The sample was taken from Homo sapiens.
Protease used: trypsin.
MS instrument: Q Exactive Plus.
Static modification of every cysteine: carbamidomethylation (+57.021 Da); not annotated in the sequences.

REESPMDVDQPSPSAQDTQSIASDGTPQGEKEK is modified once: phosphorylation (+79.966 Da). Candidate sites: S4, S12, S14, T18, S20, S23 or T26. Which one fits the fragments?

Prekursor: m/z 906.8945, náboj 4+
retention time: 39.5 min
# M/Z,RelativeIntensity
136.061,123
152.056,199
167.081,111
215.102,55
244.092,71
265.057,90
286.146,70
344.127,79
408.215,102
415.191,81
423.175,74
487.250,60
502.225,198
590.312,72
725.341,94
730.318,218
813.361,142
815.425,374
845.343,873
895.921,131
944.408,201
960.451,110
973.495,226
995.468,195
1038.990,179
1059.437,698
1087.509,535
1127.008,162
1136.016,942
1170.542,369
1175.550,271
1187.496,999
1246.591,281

It sits on S12: REESPMDVDQPS(+79.97)PSAQDTQSIASDGTPQGEKEK. The signal assigned to y21^3+ at 725.341, y20^2+ at 1038.990 and y21^2+ at 1087.509 is compatible with S12 and not with S14. Ion(s) y19^2+ at 995.468, y20^2+ at 1038.990 and y21^2+ at 1087.509: match for S12, no match for T18. It is S12, and not S4, that fits b6 at 730.318, b9 at 1059.437 and b10 at 1187.496.

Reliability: 98%
Fragment ions:
- DV internal, 215.10
- DQ internal, 244.09
- PS(+79.97) internal, 265.06
- b2, 286.15
- PMD internal, 344.13
- y7^2+, 408.22
- b3, 415.19
- b7^2+, 423.18
- y9^2+, 487.25
- b4, 502.23
- y5, 590.31
- y21^3+, 725.34
- b6, 730.32
- y23^3+, 813.36
- y7, 815.43
- b7, 845.34
- y17^2+, 895.92
- b8, 944.41
- y9, 973.50
- y19^2+, 995.47
- y20^2+, 1038.99
- b9, 1059.44
- y21^2+, 1087.51
- y23-H3PO4^2+, 1170.54
- y11, 1175.55
- b10, 1187.50
- y12, 1246.59